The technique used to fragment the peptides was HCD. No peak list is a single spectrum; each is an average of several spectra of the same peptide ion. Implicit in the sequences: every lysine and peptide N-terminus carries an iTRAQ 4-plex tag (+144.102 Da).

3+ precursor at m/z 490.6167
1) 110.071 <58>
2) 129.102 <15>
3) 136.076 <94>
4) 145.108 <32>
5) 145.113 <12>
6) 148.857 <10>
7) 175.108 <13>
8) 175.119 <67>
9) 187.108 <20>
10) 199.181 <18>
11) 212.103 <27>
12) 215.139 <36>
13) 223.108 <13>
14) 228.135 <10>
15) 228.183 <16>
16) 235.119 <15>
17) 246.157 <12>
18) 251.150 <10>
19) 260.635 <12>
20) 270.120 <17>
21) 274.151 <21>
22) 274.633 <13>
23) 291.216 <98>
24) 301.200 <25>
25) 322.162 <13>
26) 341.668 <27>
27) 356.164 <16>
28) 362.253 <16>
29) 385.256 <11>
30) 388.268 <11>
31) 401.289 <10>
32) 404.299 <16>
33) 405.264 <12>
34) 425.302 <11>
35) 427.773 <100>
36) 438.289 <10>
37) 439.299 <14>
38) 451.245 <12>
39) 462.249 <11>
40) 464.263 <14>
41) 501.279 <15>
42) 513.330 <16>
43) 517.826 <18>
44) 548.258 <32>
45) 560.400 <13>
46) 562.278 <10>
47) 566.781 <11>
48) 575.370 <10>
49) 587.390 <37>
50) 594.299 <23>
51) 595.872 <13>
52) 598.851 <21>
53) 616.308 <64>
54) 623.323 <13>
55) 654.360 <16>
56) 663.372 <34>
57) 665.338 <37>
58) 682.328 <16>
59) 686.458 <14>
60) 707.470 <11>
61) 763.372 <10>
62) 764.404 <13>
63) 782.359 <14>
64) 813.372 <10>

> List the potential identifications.
ELNDFFLKR
P(correct): 99%

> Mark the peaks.
175.119 = y1+, 560.400 = y3+, 707.470 = y4+, 427.773 = y5++, 598.851 = y8++, 274.151 = b1+, 501.279 = b3+, 616.308 = b4+, 763.372 = b5+, 246.157 = a1+, 145.108 = tag ion